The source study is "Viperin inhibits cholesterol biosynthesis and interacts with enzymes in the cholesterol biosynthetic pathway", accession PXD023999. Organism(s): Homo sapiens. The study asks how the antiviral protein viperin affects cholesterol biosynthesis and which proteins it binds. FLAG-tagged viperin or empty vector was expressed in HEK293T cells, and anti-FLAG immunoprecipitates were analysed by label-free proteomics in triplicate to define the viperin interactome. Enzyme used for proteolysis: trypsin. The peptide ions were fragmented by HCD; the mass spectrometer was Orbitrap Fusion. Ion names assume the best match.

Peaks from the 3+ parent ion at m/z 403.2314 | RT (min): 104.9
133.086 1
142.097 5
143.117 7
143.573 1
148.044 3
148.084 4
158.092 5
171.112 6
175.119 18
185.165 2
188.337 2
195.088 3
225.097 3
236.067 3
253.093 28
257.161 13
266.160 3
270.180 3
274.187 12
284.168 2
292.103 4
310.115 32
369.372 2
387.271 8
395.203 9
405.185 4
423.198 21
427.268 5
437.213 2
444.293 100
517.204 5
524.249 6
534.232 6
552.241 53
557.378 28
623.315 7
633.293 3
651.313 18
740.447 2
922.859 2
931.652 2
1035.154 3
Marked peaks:
internal-GL-CO 143.117
y(1)-NH3 158.092
internal-GL 171.112
y(1) 175.119
internal-HG 195.088
a(2) 225.097
b(2) 253.093
y(2)-NH3 257.161
internal-VLG 270.180
y(2) 274.187
b(3)-H2O 292.103
b(3) 310.115
y(3) 387.271
a(4) 395.203
b(4)-H2O 405.185
b(4) 423.198
y(4)-NH3 427.268
internal-HGLE 437.213
y(4) 444.293
a(5) 524.249
b(5)-H2O 534.232
b(5) 552.241
y(5) 557.378
a(6) 623.315
b(6)-H2O 633.293
b(6) 651.313
Putative peptide: DHGLEVLGLVR
Confidence: confident, 99%
PTMs: none
Molecular formula: C53H90N16O16
Calculated monoisotopic mass: 1206.6721 Da
Backbone bonds with an ion: 9 of 10
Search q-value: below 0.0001
Precursor neutral mass: 1206.672 Da